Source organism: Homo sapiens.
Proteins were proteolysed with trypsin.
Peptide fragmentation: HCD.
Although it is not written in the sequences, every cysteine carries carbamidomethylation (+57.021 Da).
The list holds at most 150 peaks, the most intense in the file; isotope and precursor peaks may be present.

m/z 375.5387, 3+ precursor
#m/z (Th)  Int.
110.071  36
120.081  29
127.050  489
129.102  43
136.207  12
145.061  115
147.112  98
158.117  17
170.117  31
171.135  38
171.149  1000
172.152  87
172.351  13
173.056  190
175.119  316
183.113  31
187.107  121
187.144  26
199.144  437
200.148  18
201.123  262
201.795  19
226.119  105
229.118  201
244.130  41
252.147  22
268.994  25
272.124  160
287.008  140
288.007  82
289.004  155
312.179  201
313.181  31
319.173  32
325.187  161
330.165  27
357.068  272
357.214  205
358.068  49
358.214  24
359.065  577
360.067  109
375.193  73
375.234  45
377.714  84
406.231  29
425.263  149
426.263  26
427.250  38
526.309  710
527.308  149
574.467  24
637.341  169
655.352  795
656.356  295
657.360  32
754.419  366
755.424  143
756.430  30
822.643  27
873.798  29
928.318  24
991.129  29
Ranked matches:
1. GN(deam)VVVETLHR, 0.99
PTMs: deamidation on N2
Precursor mass error: -3.8 ppm
Explained intensity: 66%
Protein: Pleckstrin homology domain-containing family G member 6 (PLEKHG6, Q3KR16)
Neutral mass: 1123.594 Da
Residues whose order the peaks leave open: G1-N2
Assigned peaks: 110.071: H immonium; 145.061: a2; 171.149: int(VV-CO); 172.152: int(VV-CO) 13C; 173.056: b2; 175.119: y1; 199.144: int(VV); 200.148: int(VV) 13C; 201.123: int(VE-CO); 229.118: int(VE); 244.130: a3; 272.124: b3; 312.179: y2; 313.181: y2 13C; 319.173: y5-H2O 2+; 330.165: int(VET); 377.714: y6 2+; 425.263: y3; 426.263: y3 13C; 427.250: y7 2+; 526.309: y4; 527.308: y4 13C; 637.341: y5-H2O; 655.352: y5; 656.356: y5 13C; 657.360: y5 13C2; 754.419: y6; 755.424: y6 13C; 756.430: y6 13C2